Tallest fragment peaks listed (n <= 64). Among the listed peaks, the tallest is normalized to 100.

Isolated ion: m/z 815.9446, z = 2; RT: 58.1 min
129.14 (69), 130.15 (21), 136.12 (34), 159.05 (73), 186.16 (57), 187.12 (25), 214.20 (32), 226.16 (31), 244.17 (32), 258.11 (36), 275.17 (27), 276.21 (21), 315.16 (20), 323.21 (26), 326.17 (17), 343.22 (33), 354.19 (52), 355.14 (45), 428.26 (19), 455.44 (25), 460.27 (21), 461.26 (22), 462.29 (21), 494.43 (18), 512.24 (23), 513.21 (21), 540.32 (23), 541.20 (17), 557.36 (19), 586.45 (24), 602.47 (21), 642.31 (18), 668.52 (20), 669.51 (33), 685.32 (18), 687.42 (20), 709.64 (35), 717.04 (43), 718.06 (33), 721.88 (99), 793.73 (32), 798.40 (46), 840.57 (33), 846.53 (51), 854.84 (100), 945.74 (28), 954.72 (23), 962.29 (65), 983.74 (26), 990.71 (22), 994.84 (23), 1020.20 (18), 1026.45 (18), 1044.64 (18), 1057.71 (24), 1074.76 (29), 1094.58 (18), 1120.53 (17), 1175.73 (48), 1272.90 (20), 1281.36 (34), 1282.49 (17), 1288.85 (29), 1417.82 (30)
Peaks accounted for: {"846.53": "y7+", "945.74": "y8+", "1074.76": "y9+", "1175.73": "y10+", "1288.85": "y11+", "1417.82": "y12+", "709.64": "y12++", "214.20": "b2+", "343.22": "b3+", "557.36": "b5+", "129.14": "y1-H2O+", "1057.71": "y9-NH3+", "326.17": "b3-NH3+", "540.32": "b5-NH3+", "186.16": "a2+", "315.16": "a3+", "428.26": "a4+"}
Putative peptide: NVELTEVGPRFELK
Match confidence: 0.60
Close rivals: NVELTEVGPRFLEK (0.30)
Two adjacent residues could be the other way round.
Precursor neutral mass: 1629.875 Da

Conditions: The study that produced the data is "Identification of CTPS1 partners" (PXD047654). Derived from Homo sapiens. Conditions of this sample: strain: HEK293T; material: cells; extract: GFP-Trap immunoprecipitate, on-bead tryptic digest. The digestion used trypsin. Mass spectrometer: Orbitrap Fusion. Fragmentation method: HCD. The fragment scans are low resolution (about ±0.5 m/z).